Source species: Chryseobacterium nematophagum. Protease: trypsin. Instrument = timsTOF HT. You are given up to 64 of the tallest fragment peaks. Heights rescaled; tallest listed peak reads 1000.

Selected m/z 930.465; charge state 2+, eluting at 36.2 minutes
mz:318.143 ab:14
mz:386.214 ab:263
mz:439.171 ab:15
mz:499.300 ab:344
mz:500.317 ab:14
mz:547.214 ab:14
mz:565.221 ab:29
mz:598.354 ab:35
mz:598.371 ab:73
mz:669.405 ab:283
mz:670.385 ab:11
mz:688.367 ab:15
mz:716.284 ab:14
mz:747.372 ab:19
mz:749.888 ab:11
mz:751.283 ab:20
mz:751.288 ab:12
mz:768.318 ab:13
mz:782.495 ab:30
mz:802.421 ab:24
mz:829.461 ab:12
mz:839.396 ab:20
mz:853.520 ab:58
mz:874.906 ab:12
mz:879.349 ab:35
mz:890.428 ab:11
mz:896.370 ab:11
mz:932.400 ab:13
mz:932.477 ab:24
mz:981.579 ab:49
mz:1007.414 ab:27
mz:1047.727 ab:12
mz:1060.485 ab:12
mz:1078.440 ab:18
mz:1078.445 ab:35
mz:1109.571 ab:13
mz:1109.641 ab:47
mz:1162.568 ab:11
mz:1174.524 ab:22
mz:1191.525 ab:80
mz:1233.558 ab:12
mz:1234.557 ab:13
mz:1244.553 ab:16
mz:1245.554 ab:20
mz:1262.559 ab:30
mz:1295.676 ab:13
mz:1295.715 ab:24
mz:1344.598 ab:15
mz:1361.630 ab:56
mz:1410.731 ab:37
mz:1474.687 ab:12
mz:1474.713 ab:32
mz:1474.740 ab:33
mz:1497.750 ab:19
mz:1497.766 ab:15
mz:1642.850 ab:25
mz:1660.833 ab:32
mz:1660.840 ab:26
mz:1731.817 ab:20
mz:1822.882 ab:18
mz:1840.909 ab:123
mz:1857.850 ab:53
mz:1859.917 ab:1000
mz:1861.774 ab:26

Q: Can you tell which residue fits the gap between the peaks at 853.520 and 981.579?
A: It works out to 128.059, which fits glutamine (Q) (residue mass 128.059).

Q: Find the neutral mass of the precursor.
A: Result 1858.915 Da; calc: (m/z − 1.00728) × 2.

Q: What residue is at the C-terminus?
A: Arginine, written R.

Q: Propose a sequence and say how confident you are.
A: AGAYSDGEQQAIAVLPNR
Confidence: secure, 99%

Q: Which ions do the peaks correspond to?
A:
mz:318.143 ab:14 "?"
mz:386.214 ab:263 "y_3+"
mz:439.171 ab:15 "?"
mz:499.300 ab:344 "y_4+"
mz:500.317 ab:14 "?"
mz:547.214 ab:14 "b_6-H2O+"
mz:565.221 ab:29 "b_6+"
mz:598.354 ab:35 "?"
mz:598.371 ab:73 "y_5+"
mz:669.405 ab:283 "y_6+"
mz:670.385 ab:11 "?"
mz:688.367 ab:15 "?"
mz:716.284 ab:14 "?"
mz:747.372 ab:19 "?"
mz:749.888 ab:11 "?"
mz:751.283 ab:20 "?"
mz:751.288 ab:12 "b_8+"
mz:768.318 ab:13 "?"
mz:782.495 ab:30 "y_7+"
mz:802.421 ab:24 "?"
mz:829.461 ab:12 "?"
mz:839.396 ab:20 "?"
mz:853.520 ab:58 "y_8+"
mz:874.906 ab:12 "?"
mz:879.349 ab:35 "b_9+"
mz:890.428 ab:11 "?"
mz:896.370 ab:11 "?"
mz:932.400 ab:13 "?"
mz:932.477 ab:24 "?"
mz:981.579 ab:49 "y_9+"
mz:1007.414 ab:27 "b_10+"
mz:1047.727 ab:12 "?"
mz:1060.485 ab:12 "?"
mz:1078.440 ab:18 "?"
mz:1078.445 ab:35 "b_11+"
mz:1109.571 ab:13 "?"
mz:1109.641 ab:47 "y_10+"
mz:1162.568 ab:11 "?"
mz:1174.524 ab:22 "?"
mz:1191.525 ab:80 "b_12+"
mz:1233.558 ab:12 "?"
mz:1234.557 ab:13 "?"
mz:1244.553 ab:16 "b_13-H2O+"
mz:1245.554 ab:20 "b_13-NH3+"
mz:1262.559 ab:30 "b_13+"
mz:1295.676 ab:13 "?"
mz:1295.715 ab:24 "y_12+"
mz:1344.598 ab:15 "b_14-NH3+"
mz:1361.630 ab:56 "b_14+"
mz:1410.731 ab:37 "y_13+"
mz:1474.687 ab:12 "?"
mz:1474.713 ab:32 "b_15+"
mz:1474.740 ab:33 "?"
mz:1497.750 ab:19 "?"
mz:1497.766 ab:15 "y_14+"
mz:1642.850 ab:25 "?"
mz:1660.833 ab:32 "y_15+"
mz:1660.840 ab:26 "?"
mz:1731.817 ab:20 "?"
mz:1822.882 ab:18 "?"
mz:1840.909 ab:123 "?"
mz:1857.850 ab:53 "?"
mz:1859.917 ab:1000 "precursor+"
mz:1861.774 ab:26 "?"

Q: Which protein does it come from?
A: Alpha-2-macroglobulin domain-containing protein (D1632_08670, A0A3M7LAV8), residues 1336 to 1353 (not unique: other genes encoding it, 1).

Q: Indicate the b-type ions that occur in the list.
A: b6, b8, b9, b10, b11, b12, b13, b14 and b15.